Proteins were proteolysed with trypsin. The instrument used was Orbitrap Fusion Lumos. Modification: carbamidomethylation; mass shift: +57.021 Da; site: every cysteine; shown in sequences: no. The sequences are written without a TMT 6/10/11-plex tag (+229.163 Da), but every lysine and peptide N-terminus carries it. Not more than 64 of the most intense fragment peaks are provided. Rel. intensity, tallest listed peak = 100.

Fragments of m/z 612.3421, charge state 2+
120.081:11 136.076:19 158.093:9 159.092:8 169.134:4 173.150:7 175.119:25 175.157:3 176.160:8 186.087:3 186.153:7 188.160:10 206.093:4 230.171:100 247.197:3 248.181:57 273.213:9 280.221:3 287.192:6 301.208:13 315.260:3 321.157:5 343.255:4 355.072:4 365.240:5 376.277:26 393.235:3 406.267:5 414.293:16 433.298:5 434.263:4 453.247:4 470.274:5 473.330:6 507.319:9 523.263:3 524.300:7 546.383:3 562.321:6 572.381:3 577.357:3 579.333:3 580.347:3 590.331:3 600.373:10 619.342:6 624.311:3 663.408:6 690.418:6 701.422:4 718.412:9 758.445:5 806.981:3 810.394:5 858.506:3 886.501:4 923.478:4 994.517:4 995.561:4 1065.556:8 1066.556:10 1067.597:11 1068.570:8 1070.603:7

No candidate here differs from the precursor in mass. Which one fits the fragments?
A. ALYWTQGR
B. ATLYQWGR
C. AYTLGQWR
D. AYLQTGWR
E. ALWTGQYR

Best fit: E
Matched b and y ions by option: 6 for A, 3 for B, 3 for C, 4 for D and 11 for E.

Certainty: 0.99
Fragment annotation:
m/z 136.076: immonium Y
m/z 158.093: y1-NH3+
m/z 159.092: immonium W
m/z 175.119: y1+
m/z 230.171: whole tag
m/z 273.213: a1+
m/z 301.208: b1+
m/z 321.157: y2-NH3+
m/z 414.293: b2+
m/z 523.263: y4+
m/z 572.381: a3+
m/z 600.373: b3+
m/z 624.311: y5+
m/z 701.422: b4+
m/z 758.445: b5+
m/z 810.394: y6+
m/z 858.506: a6+
m/z 886.501: b6+
m/z 923.478: y7+
Another precursor seems to contribute: GFQGVMK [z=2] - y1+ 376.277, b2+ 434.263, y2+ 507.319, b3+ 562.321, b4+ 619.342, y4+ 663.408, b5+ 718.412